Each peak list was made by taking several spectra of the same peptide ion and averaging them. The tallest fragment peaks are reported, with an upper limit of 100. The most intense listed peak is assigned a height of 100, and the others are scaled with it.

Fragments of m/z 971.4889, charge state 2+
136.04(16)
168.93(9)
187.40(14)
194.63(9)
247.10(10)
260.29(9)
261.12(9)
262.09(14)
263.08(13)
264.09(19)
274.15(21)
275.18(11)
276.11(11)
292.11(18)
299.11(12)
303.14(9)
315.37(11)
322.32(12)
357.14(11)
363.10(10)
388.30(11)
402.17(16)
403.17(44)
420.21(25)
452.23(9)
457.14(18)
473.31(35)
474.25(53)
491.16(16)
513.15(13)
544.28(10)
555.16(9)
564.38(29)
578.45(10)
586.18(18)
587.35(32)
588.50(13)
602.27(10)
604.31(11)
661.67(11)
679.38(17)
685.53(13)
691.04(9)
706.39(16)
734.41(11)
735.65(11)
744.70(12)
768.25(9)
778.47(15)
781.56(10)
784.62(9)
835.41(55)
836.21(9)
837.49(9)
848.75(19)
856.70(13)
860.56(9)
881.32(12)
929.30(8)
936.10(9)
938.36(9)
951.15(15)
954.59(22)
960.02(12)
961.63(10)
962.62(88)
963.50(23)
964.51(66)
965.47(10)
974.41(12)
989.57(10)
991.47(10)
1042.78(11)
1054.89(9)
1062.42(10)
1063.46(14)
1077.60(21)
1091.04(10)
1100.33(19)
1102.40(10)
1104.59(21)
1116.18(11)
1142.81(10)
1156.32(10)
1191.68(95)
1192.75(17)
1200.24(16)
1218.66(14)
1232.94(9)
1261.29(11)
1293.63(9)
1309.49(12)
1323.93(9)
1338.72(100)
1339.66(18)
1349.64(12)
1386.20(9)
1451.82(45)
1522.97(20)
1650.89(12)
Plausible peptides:
#1 QYQALFNLEGVDLEFR | 0.99
Chemical formula: C89H132N22O27 | Protein: ATP-dependent Clp protease ATP-binding subunit ClpX (clpX, P0A6H1) | Location: 336-351 | Species: Escherichia coli | Order not shown by the fragments: Q1-Y2, L13-E14, F15-R16
Fragment matches:
* 1338.72 = y11
* 1191.68 = y10
* 962.62 = precursor-H2O²⁺
* 964.51 = y8
* 835.41 = y7
* 474.25 = b4-NH3
* 1451.82 = y12
* 403.17 = b3-NH3
* 473.31 = b4-H2O
* 587.35 = b5-NH3
* 564.38 = y4
* 420.21 = b3
* 1077.60 = y9
* 274.15 = b2-H2O
* 1522.97 = y13
* 264.09 = a2
* 1339.66 = y11 M+1
* 292.11 = b2
* 679.38 = y5
* 1192.75 = y10 M+1
* 136.04 = Y immonium
* 402.17 = b3-H2O
* 491.16 = b4
* 778.47 = y6
* 588.50 = b5-NH3 M+1
* 322.32 = y2
* 1650.89 = y14
* 734.41 = b6-NH3
* 604.31 = b5
* 965.47 = y8 M+1
* 836.21 = y7 M+1
* 837.49 = a7

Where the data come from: Species of origin: Escherichia coli. MS2 fragmentation method: HCD. Fragment tolerance: 0.5 m/z.